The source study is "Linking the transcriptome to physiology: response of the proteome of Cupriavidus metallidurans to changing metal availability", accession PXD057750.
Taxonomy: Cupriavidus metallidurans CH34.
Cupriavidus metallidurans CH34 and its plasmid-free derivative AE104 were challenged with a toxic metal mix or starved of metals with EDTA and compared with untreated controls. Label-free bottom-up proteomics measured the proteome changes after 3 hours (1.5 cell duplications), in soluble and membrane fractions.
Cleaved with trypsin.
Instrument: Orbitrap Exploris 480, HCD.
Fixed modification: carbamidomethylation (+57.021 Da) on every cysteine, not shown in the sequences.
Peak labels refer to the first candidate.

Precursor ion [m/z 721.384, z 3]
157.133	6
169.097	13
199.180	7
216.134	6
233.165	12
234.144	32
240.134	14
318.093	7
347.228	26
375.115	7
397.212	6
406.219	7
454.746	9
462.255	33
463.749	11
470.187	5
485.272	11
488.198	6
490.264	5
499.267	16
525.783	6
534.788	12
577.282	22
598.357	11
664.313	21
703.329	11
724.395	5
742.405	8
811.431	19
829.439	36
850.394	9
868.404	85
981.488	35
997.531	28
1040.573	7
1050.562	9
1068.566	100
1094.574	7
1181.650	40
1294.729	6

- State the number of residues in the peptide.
  Residues: 22.

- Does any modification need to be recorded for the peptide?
  Reportable modification: yes; deamidation on N18.

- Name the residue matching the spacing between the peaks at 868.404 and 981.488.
  A difference of 113.084 is observed; it matches leucine or isoleucine (L/I), residue mass 113.084.

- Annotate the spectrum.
  169.097 is internal PA, 216.134 is y(2)-H2O, 234.144 is y(2), 240.134 is internal PAA, 318.093 is internal SN(+0.98)D, 347.228 is y(3), 375.115 is internal GSN(+0.98)D, 406.219 is b(9)-H2O++, 454.746 is b(10)-H2O++, 462.255 is y(4), 463.749 is b(10)++, 485.272 is b(5), 490.264 is b(11)-H2O++, 499.267 is b(11)++, 525.783 is b(12)-H2O++, 534.788 is b(12)++, 577.282 is y(5), 598.357 is b(6), 664.313 is y(6), 703.329 is y(7)-H2O, 724.395 is b(8)-H2O, 742.405 is b(8), 811.431 is b(9)-H2O, 829.439 is b(9), 850.394 is y(8)-H2O, 868.404 is y(8), 981.488 is y(9), 997.531 is b(11), 1040.573 is a(12), 1050.562 is b(12)-H2O, 1068.566 is b(12), 1094.574 is y(10), 1181.650 is b(13), 1294.729 is b(14)

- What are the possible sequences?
  KLDGALGSSPAAILFGSN(+0.98)DLSK (confident)

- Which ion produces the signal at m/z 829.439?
  Ion: b(9). m/z: 829.439. Corresponds to the first 9 residues (KLDGALGSS), charge 1+.

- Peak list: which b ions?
  b5, b6, b8, b9, b10, b11, b12, b13 and b14.